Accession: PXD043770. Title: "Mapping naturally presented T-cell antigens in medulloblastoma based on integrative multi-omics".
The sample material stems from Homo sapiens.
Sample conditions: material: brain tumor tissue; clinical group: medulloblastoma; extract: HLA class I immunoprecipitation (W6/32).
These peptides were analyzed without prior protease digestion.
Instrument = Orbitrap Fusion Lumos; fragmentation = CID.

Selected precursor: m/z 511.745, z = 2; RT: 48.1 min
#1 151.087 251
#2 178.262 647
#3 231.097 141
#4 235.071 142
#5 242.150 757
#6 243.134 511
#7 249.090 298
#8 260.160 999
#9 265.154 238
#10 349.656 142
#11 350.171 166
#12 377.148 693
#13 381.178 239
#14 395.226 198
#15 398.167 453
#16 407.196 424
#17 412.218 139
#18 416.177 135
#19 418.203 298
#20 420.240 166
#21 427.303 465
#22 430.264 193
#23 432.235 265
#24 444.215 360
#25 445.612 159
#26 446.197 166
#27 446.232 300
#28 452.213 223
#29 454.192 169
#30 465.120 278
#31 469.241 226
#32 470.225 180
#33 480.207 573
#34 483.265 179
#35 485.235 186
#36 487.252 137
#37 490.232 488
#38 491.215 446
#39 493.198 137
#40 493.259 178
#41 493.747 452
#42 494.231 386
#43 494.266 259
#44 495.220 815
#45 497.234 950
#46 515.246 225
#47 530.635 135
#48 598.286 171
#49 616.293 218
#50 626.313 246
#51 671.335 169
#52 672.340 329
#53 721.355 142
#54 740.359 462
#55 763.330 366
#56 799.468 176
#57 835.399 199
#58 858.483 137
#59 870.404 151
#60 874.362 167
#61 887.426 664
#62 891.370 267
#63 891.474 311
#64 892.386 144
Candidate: ETANVTM[Oxidation]QL (confidence 99%)
PTMs: oxidation on M7
Calculated monoisotopic mass: 1021.4750 Da
Intensity explained: 37%
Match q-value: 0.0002
Protein match: Placenta growth factor (PGF, P49763)
Species: Homo sapiens
Observed mass: 1021.475 Da
Order not shown by the fragments: E1-T2, Q8-L9
Explained peaks:
260.160,y(2)
407.196,y(3)
721.355,y(6)
231.097,b(2)
416.177,b(4)
515.246,b(5)
616.293,b(6)
763.330,b(7)
242.150,y(2)-H2O
243.134,y(2)-NH3
490.232,y(4)-H2O
491.215,y(4)-NH3
398.167,b(4)-H2O
497.234,b(5)-H2O
598.286,b(6)-H2O
874.362,b(8)-NH3
487.252,a(5)
377.148,internal-TM[Oxidation]Q